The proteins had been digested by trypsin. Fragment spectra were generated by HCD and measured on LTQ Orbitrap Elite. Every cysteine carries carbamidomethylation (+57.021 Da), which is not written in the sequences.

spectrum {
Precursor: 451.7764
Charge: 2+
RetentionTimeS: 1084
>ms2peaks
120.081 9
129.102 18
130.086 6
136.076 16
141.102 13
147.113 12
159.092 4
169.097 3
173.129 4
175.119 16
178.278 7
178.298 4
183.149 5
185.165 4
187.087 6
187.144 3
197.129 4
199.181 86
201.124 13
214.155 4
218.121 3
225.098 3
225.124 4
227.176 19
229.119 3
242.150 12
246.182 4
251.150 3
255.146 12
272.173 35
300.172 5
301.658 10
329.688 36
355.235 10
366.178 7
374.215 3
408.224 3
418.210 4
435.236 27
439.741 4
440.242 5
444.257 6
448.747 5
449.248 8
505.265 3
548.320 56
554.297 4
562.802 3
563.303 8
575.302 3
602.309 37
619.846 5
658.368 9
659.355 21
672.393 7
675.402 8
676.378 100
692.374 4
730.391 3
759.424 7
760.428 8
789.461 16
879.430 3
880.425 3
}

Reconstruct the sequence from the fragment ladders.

The precursor sits at m/z 451.7764 with charge 2+, so the neutral mass is 901.538 Da.

y series, reading in from the C-terminus, initial value water plus a proton (19.018):
y1 175.119: +156.101 = R
y2 272.173: +97.054 = P
y3 435.236: +163.063 = Y
y4 548.320: +113.084 = L/I
y5 676.378: +128.058 = Q
y6 789.461: +113.083 = L/I
Going from the last y ion to the whole peptide (MH+): 113.08 = L/I

Reading from the N-terminal end, the b series starts at a proton (1.007):
b2 227.176: +226.169 = tentatively L/I + L/I
b3 355.235: +128.059 = Q

The matched peptide is LLQLYPR, calculated mass 901.539 Da. The mass differences alone cannot distinguish L from I.

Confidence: 0.99
Interpreted peaks: immonium Y = 136.076, y1 = 175.119, a2 = 199.181, int(LQ-CO) = 214.155, b2 = 227.176, int(LQ) = 242.150, y2-NH3 = 255.146, y2 = 272.173, b3 = 355.235, y3-NH3 = 418.210, y3 = 435.236, y4 = 548.320, y5-NH3 = 659.355, y5 = 676.378, y6 = 789.461